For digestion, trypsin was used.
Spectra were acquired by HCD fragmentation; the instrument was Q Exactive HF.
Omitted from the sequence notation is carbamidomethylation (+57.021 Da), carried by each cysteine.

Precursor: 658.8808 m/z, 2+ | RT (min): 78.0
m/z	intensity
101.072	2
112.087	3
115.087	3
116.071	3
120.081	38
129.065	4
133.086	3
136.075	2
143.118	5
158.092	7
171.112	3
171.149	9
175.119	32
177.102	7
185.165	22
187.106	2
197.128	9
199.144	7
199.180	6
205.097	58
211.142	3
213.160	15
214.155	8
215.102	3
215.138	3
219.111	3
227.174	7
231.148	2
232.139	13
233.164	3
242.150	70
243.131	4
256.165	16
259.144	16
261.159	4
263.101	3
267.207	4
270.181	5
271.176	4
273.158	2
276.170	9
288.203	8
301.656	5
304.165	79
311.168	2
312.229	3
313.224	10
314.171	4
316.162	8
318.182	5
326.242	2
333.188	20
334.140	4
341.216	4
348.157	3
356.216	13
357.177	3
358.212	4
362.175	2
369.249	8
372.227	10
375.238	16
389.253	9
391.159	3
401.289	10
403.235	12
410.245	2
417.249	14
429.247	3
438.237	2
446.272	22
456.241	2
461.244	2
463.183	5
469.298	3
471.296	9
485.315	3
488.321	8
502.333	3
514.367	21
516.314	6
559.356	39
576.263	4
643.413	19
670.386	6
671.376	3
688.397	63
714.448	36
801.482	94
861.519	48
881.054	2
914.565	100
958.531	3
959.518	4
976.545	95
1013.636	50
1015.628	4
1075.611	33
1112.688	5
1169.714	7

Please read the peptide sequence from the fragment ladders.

Precursor at m/z 658.8808 and 2+, hence neutral mass 1315.747 Da.

y series | from C-terminus | start H2O + H+ (19.018):
y1 175.119: +156.101 = R
y2 288.203: +113.084 = L/I
y3 401.289: +113.086 = L/I
y4 514.367: +113.078 = L/I
y5 643.413: +129.046 = E
y6 714.448: +71.035 = A
y7 861.519: +147.071 = F
y8 976.545: +115.026 = D
y9 1075.611: +99.066 = V
From the last y ion to the whole peptide (MH+): 241.14 = a gap that may be L/I + Q (this step gives no order)

b series, reading in from the N-terminus, initial value a proton (1.007):
b? 129.065: +128.058 = a gap that may be Q, or A + G (this step gives no order)
b? 242.150: +113.085 = L/I
b? 341.216: +99.066 = V
b? 456.241: +115.025 = D

Partial sequence: <gap 128.058>LVDFAELLLR. L stands for leucine or isoleucine, which have the same mass.

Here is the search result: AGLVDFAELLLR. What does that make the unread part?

- AG: calculated 128.059, observed 128.058
Whole peptide: calculated 1315.750 Da, measured 1315.747.

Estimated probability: 0.99
Interpreted peaks: 175.119 = y1 | 288.203 = y2 | 401.289 = y3 | 514.367 = y4 | 643.413 = y5 | 714.448 = y6 | 861.519 = y7 | 976.545 = y8 | 1075.611 = y9 | 129.065 = b2 | 242.150 = b3 | 341.216 = b4 | 456.241 = b5 | 158.092 = y1-NH3 | 271.176 = y2-NH3 | 958.531 = y8-H2O | 959.518 = y8-NH3 | 438.237 = b5-H2O | 101.072 = a2 | 214.155 = a3 | 313.224 = a4 | 270.181 = internal GLV | 314.171 = internal AEL | 334.140 = internal DFA | 348.157 = internal FAE | 356.216 = internal ELL | 463.183 = internal DFAE | 469.298 = internal ELLL | 112.087 = imm. R-NH3 | 120.081 = imm. F